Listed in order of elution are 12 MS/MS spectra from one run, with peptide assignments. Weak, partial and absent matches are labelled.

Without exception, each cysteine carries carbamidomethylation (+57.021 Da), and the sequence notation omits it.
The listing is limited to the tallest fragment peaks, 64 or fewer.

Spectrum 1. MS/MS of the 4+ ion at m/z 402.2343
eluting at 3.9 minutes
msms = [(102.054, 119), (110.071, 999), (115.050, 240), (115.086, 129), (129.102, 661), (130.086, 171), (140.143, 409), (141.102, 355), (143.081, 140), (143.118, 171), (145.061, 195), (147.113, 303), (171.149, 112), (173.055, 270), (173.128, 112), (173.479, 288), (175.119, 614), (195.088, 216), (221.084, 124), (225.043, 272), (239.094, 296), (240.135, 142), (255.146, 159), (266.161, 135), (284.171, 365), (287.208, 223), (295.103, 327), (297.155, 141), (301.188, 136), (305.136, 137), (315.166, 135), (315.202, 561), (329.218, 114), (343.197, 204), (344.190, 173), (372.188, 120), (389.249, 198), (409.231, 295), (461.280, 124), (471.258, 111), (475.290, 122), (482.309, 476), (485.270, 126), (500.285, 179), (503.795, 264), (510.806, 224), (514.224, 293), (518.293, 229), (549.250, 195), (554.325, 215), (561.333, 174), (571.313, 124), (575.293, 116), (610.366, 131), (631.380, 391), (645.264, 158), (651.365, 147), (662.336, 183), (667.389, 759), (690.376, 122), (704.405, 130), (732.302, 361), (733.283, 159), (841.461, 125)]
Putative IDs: unidentified

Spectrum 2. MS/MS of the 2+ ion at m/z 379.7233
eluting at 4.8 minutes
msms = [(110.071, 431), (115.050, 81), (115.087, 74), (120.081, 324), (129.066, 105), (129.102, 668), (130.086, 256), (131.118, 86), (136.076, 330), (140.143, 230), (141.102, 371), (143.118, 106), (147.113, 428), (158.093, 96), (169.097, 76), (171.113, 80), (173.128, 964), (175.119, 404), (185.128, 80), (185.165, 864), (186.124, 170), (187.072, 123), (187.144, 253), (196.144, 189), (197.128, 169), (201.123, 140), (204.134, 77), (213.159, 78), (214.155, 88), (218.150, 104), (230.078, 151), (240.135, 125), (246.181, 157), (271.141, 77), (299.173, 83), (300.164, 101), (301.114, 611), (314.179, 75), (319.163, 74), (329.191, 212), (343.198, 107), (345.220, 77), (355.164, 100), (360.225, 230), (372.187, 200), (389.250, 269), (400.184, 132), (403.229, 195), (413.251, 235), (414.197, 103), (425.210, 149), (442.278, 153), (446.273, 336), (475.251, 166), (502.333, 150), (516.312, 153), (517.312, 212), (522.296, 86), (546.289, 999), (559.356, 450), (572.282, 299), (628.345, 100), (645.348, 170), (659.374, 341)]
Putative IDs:
1. VIADNVK	very strong, 98%
Modifications: none | Bonds covered: 6 of 6
Interpreted peaks:
129.102 y1-H2O
130.086 y1-NH3
147.113 y1
185.165 a2
213.159 b2
246.181 y2
301.114 internal ADN
343.198 y3-NH3
360.225 y3
400.184 internal ADNV
414.197 internal IADN
475.251 y4
546.289 y5
659.374 y6

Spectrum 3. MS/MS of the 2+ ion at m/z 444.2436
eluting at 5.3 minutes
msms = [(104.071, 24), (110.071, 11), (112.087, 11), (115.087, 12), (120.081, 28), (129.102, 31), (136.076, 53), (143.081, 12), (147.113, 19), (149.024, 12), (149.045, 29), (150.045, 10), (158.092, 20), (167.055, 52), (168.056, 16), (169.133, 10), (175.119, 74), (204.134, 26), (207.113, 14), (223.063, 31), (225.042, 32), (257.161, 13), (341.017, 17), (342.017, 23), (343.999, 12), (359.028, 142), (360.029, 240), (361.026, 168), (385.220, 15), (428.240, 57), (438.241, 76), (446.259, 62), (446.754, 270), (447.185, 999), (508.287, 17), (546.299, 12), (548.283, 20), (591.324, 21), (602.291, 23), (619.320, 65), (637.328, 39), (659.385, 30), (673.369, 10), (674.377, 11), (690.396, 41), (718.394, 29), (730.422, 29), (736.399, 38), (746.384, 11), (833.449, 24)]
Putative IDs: none found

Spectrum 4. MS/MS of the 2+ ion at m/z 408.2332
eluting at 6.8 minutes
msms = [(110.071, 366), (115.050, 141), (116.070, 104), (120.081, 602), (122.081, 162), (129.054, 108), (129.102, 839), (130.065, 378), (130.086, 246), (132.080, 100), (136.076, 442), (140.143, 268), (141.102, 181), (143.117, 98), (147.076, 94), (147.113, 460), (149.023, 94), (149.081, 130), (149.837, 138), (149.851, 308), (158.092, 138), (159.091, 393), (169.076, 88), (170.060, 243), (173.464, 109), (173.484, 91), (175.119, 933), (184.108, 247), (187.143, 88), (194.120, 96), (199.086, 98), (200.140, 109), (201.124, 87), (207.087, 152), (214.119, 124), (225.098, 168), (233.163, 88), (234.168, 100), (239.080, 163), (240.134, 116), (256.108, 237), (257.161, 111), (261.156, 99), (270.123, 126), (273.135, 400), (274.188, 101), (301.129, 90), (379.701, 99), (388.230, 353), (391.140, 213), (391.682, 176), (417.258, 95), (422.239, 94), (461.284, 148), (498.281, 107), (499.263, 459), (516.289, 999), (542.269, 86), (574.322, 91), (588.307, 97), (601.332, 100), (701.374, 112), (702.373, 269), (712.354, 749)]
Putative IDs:
1. LTPTEVR	moderate, 70%
2. none of these	very weak, 30%
Interpreted peaks:
158.092 y1-NH3
175.119 y1
187.143 a2
257.161 y2-NH3
274.188 y2
601.332 y5
702.373 y6

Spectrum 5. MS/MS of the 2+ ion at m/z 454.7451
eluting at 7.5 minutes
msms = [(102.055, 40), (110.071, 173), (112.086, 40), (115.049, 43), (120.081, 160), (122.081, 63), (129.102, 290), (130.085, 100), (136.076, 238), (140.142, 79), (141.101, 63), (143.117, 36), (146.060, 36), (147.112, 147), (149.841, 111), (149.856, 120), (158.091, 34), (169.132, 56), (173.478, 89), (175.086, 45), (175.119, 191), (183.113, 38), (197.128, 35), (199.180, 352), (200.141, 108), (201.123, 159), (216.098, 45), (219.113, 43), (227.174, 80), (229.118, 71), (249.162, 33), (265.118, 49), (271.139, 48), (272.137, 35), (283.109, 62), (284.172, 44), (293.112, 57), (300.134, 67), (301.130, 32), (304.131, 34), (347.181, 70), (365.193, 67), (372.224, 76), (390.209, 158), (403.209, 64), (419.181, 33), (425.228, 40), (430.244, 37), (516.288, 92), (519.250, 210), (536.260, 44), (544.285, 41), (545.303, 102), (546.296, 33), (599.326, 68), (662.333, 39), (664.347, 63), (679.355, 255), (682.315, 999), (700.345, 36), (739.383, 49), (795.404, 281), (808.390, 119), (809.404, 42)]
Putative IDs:
1. ILYESQR	strong, 85%
2. none of these	very weak, 15%
Modifications: none | Bonds covered: 5 of 6
Interpreted peaks:
102.055 imm(E)
112.086 imm(R-NH3)
136.076 imm(Y)
158.091 y1-NH3
175.119 y1
199.180 a2
227.174 b2
372.224 b3-H2O
390.209 y3
519.250 y4
682.315 y5
795.404 y6

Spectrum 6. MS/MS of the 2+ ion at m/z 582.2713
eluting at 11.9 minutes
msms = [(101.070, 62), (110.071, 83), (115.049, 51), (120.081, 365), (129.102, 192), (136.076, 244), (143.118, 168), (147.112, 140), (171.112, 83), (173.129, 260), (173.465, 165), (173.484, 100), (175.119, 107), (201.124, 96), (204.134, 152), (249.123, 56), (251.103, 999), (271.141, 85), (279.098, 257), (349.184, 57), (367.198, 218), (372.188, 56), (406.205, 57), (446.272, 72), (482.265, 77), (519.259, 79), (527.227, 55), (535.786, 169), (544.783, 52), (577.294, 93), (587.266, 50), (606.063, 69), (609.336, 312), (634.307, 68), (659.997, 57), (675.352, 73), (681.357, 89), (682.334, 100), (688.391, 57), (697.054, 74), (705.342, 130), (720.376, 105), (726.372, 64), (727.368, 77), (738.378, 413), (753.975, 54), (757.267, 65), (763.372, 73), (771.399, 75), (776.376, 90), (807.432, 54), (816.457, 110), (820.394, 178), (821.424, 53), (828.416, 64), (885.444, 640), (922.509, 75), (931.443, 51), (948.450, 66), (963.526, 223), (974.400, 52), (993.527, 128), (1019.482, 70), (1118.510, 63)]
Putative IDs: no reliable match

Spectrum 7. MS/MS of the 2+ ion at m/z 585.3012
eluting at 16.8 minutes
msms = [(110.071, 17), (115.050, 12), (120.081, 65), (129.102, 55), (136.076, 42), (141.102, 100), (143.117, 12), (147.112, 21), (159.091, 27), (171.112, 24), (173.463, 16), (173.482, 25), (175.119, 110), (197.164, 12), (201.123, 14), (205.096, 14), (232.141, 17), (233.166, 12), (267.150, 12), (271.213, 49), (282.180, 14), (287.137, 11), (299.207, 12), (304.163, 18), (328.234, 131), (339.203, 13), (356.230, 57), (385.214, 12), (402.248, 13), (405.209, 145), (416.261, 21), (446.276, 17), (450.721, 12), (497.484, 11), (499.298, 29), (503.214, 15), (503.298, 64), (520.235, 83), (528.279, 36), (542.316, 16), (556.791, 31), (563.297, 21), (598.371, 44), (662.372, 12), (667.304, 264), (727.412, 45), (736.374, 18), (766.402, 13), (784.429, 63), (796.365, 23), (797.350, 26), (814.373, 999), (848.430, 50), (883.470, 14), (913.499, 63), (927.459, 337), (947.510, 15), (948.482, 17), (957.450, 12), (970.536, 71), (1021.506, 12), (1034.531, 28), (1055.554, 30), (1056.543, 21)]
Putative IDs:
1. K[GG]LFEFDTR	moderate, 65%
2. none of these	very weak, 35%
Interpreted peaks:
120.081 imm(F)
175.119 y1
328.234 a2
339.203 b2-NH3
356.230 b2
503.298 b3
667.304 y5
796.365 y6-H2O
797.350 y6-NH3
814.373 y6
927.459 y7

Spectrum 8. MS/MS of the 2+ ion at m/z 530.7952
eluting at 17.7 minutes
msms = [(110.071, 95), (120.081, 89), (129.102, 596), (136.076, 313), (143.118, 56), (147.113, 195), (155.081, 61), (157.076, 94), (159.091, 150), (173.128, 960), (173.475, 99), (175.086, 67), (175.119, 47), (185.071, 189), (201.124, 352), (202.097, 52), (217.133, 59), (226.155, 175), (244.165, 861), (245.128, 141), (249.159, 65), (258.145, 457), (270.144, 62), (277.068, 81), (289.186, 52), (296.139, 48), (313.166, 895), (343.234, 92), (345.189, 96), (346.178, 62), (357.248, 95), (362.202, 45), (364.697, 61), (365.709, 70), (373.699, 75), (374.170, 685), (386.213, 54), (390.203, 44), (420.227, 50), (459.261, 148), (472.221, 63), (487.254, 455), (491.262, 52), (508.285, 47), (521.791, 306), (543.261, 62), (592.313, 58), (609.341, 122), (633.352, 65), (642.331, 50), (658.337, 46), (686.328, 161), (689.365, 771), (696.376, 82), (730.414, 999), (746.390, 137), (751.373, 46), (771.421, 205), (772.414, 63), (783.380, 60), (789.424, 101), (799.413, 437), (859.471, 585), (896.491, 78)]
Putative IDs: no confident match

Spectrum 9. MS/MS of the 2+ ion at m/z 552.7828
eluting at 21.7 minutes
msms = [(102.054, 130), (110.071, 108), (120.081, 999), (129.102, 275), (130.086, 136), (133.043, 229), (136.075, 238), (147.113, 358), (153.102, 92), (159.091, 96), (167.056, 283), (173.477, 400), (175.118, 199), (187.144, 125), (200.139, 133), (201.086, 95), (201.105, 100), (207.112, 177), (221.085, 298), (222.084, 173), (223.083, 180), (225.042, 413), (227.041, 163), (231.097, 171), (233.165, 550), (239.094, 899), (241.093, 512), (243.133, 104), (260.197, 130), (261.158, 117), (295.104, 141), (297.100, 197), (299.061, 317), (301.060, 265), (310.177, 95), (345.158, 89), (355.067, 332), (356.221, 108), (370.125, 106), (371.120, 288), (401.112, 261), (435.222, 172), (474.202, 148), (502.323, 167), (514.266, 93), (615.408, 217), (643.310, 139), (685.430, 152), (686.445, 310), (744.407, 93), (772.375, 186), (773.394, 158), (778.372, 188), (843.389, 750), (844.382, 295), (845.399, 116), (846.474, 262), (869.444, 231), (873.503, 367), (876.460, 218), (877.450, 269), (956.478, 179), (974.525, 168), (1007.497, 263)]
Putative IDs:
1. EECALEIIK	strong, 90%
Modifications: only the fixed ones | Bonds covered: 6 of 8
Interpreted peaks:
102.054 a1
129.102 y1-H2O
130.086 y1-NH3
133.043 imm(C(cam))
147.113 y1
231.097 a2
260.197 y2
401.112 b3-H2O
502.323 y4
615.408 y5
686.445 y6
846.474 y7

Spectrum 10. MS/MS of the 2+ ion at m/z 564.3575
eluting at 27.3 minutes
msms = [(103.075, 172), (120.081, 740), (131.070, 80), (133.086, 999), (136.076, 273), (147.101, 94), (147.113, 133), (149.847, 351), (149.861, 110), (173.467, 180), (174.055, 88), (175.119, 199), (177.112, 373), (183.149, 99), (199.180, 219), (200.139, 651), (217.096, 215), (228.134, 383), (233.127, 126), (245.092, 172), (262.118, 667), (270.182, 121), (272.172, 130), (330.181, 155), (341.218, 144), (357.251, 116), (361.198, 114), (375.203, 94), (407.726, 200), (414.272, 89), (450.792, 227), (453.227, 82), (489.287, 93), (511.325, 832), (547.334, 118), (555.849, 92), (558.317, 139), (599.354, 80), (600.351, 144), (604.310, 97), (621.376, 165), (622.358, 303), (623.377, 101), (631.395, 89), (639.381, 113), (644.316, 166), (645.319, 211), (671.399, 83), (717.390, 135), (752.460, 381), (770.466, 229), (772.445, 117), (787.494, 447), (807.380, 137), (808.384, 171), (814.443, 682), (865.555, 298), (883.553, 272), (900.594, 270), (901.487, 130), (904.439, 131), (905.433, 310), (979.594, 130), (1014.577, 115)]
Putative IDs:
1. NIIFLVRPR	weak, 45%
2. none of these	weak, 55%
Interpreted peaks:
120.081 imm(F)
175.119 y1
200.139 a2
228.134 b2
272.172 y2
341.218 b3
450.792 y7++
770.466 y6-NH3
787.494 y6
883.553 y7-NH3
Likely interfering peptide: FNIIQPGPIK, 2+, precursor 563.83. Ions: y1 147.113, b2 262.118, y3 357.251, b3 375.203, y4 414.272, y5 511.325, y6 639.381, y8 865.555, y9 979.594

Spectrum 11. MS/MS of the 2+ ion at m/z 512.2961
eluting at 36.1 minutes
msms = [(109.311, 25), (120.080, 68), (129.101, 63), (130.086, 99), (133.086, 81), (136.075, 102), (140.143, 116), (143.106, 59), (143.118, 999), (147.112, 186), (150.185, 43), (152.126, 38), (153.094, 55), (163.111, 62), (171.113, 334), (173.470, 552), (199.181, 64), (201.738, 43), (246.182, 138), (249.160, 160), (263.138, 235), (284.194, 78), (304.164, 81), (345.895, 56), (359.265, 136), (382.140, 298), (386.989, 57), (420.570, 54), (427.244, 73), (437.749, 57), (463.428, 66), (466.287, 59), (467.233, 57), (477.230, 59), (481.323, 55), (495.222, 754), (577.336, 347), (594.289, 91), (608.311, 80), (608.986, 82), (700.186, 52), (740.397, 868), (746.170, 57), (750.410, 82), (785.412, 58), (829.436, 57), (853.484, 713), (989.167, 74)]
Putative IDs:
1. IGLHEVEVK	very weak, 25%
2. none of these	moderate, 75%
Interpreted peaks:
129.101 y1-H2O
130.086 y1-NH3
143.118 a2
147.112 y1
171.113 b2
246.182 y2
284.194 b3
427.244 y7++
495.222 internal HEVE
740.397 y6
853.484 y7

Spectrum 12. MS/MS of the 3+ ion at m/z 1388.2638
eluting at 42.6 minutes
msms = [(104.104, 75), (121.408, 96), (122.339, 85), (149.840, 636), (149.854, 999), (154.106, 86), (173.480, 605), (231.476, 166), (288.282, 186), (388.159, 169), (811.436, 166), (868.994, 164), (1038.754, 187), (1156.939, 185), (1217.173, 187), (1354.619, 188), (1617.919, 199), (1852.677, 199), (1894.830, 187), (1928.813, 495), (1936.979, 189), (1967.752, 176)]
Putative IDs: no reliable match

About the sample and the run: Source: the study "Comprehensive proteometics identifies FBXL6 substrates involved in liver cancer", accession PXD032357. Species sampled: Mus musculus. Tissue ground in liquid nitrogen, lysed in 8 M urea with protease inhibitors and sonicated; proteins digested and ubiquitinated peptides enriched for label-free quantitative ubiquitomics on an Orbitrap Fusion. Recorded for this sample: material: liver tissue; health: normal tissue. Digested with trypsin. The mass spectrometer used was Orbitrap Fusion, with HCD as the fragmentation method.